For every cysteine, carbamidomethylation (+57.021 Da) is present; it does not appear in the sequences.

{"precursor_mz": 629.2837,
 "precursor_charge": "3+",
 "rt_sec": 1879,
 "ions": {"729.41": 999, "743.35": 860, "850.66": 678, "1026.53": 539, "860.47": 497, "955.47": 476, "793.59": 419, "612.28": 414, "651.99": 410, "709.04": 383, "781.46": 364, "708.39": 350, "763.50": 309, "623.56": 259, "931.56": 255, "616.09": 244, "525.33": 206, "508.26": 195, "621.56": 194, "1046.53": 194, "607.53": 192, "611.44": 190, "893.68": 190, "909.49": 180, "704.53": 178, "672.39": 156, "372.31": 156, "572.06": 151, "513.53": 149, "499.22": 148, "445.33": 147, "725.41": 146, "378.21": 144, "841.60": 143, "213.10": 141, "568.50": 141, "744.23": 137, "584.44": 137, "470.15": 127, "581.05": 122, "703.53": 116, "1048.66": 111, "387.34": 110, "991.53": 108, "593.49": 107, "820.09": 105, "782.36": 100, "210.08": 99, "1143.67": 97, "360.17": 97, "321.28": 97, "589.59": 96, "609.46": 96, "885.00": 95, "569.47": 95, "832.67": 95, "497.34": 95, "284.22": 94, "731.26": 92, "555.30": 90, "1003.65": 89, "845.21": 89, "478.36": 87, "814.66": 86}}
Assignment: IRDENDPDAMGFFGSSK
Confidence: 0.99
Close rivals: nothing close
Modifications: none | Elemental formula: C80H120N22O29S | Theoretical neutral mass: 1884.8312 Da | Intensity explained: 41% | Bonds covered: 9 of 16 | Residues whose order the peaks leave open: I1-D6, S15-K17
Fragment ions:
m/z 321.28: y3
m/z 372.31: b6++
m/z 378.21: y4
m/z 478.36: b8++
m/z 497.34: b4-NH3
m/z 508.26: y5-NH3
m/z 525.33: y5
m/z 623.56: prec-H2O+++
m/z 672.39: y6
m/z 725.41: b6-H2O
m/z 729.41: y7
m/z 743.35: b6
m/z 744.23: b6 M+1
m/z 860.47: y8
m/z 931.56: y9
m/z 955.47: b8
m/z 1026.53: b9
m/z 1046.53: y10
m/z 1143.67: y11

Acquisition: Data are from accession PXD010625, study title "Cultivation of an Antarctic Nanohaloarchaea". Conditions of this sample: run type: fraction series; organism: Candidatus Nanohaloarchaeum antarcticus with Halorubrum lacusprofundi (enrichment co-culture); material: cells (whole cell protein extract); extract: SDS-PAGE gel slice, in-gel trypsin digest; fraction: gel slice 175-315 kDa. The digest was prepared with trypsin. Run on Orbitrap Fusion Lumos. Fragment m/z values are accurate only to about 0.5.